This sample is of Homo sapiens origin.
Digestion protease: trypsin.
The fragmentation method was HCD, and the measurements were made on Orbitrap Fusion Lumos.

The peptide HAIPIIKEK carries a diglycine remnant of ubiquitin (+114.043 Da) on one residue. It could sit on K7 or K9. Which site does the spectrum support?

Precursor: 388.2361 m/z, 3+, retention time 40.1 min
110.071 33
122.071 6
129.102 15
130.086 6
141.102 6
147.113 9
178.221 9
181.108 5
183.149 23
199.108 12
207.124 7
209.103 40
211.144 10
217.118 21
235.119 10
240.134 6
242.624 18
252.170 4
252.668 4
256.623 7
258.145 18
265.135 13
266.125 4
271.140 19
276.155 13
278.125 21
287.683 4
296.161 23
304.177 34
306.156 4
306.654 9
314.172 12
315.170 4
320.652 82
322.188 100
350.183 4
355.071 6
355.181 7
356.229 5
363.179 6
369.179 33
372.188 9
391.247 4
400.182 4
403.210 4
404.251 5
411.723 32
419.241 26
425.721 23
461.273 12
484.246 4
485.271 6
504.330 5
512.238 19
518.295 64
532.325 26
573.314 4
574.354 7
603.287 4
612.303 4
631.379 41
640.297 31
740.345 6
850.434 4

K7, not K9, is consistent with y1 at 147.113 and y2 at 276.155. The modified site is K7, giving HAIPIIK[+114.0429]EK.

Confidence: 0.99
Annotation:
imm. H 110.071
y1-H2O 129.102
y1-NH3 130.086
y1 147.113
a2 181.108
int. IP-CO 183.149
b2 209.103
int. IP 211.144
y2-H2O 258.145
y2 276.155
b3-H2O 304.177
b3 322.188
int. IK[+114.0429] 356.229
int. K[+114.0429]E 372.188
a4 391.247
b4 419.241
int. IK[+114.0429]E 485.271
a5 504.330
y3 518.295
b5 532.325
y4 631.379